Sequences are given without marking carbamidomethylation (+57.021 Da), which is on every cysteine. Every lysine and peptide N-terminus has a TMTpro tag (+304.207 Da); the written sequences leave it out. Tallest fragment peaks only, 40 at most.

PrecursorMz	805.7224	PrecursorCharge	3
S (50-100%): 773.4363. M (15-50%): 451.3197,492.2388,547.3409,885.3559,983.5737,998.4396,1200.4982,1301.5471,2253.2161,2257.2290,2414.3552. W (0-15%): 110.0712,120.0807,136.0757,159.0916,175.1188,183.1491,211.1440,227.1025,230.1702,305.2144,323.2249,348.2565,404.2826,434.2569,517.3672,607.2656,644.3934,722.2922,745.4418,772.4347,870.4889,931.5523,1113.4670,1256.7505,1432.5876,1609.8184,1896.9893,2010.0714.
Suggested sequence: ELPEPLMTSDLYDDWMR, high
PTMs: only the fixed ones; Monoisotopic mass: 2414.1459 Da; Mass error: -0.2 ppm; Explained intensity: 67%; Protein match: SH3 domain-binding protein 1 (Sh3bp1, D3ZFJ3); Organism: Rattus norvegicus; Residues the ladder does not order: W15-M16
Peak identities: 773.4363 b4, 547.3409 b2, 1301.5471 y10, 885.3559 y6, 1200.4982 y9, 998.4396 y7, 492.2388 y3, 983.5737 b6, 1432.5876 y11, 183.1491 internal LP-CO, 434.2569 b1, 1113.4670 y8, 607.2656 y4, 175.1188 y1, 211.1440 internal LP, 722.2922 y5, 745.4418 a4, 305.2144 tag ion, 870.4889 b5, 136.0757 imm. Y, 227.1025 internal PE, 644.3934 b3, 159.0916 imm. W

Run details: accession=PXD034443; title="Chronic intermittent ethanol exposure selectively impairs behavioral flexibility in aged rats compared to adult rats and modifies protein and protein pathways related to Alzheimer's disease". Sampled organism(s): Rattus norvegicus. Recorded for this sample: material: hippocampus; time: aged (70 weeks old at start); tmt mix: ethanol gavage and water gavage rats; fraction: 18. Peptides were generated by digestion with trypsin. The spectra were recorded on Q Exactive HF.